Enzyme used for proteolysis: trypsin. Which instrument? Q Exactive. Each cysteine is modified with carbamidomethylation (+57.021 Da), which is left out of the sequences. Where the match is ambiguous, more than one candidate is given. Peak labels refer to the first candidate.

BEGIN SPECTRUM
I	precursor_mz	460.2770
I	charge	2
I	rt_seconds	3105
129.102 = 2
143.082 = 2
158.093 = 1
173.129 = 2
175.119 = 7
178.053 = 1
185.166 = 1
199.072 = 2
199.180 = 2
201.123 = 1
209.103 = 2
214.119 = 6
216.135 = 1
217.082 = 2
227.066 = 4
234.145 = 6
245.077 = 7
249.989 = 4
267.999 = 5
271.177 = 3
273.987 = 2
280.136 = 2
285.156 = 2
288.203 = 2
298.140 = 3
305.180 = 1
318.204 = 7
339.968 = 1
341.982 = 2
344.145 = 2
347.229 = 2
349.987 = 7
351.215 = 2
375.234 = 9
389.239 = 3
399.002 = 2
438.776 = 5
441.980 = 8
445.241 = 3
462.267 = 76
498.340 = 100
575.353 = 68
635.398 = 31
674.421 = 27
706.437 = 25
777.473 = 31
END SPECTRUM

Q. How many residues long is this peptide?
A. Number of residues: 8.

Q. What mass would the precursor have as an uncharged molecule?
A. 918.539 Da, i.e. (m/z − 1.00728) × 2.

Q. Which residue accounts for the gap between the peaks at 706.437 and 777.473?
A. The step is 71.036; alanine (A) has residue mass 71.037 and matches it.

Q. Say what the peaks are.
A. 175.119 y1, 288.203 y2, 498.340 y4, 635.398 y5, 318.204 y5++, 706.437 y6, 777.473 y7, 389.239 y7++, 143.082 b1, 214.119 b2, 285.156 b3, 158.093 y1-NH3, 271.177 y2-NH3, 209.103 internal-AH

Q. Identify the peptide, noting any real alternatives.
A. (+43.01)-VAAHPILR
Reliability: probable
Competing matches: none close

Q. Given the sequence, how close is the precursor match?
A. theoretical_mz=460.2772; error=-0.5 ppm.

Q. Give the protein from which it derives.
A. Sorting nexin-6 (SNX6, Q9UNH7), residues 151 to 158.